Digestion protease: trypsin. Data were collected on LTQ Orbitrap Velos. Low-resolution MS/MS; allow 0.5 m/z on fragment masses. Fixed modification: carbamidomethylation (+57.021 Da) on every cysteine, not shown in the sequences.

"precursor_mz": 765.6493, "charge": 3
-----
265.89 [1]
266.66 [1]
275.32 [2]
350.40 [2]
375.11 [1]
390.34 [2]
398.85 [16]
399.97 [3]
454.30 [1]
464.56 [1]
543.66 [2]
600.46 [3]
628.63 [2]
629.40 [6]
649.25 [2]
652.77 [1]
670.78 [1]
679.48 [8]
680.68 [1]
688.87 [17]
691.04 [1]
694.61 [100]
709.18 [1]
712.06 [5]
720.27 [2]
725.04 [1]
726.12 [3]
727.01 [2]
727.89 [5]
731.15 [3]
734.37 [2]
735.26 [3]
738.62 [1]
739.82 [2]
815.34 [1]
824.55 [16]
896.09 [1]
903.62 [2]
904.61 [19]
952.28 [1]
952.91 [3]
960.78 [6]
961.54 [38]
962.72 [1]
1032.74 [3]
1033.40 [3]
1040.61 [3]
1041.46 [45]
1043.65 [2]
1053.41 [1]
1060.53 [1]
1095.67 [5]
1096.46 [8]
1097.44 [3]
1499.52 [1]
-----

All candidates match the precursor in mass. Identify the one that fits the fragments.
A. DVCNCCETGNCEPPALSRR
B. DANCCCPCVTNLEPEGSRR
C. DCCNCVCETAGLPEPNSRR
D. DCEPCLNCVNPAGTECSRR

A; DVCNCCETGNCEPPALSRR. Matches among the b and y ions: 15 for A, 3 for B, 4 for C and 2 for D.

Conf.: 99%
Assigned peaks: 694.61 = y17^3 | 398.85 = y7^2 | 679.48 = y12^2 | 1096.46 = b9 | 960.78 = y16^2 | 1097.44 = b9 M+1 | 600.46 = y10^2 | 350.40 = y6^2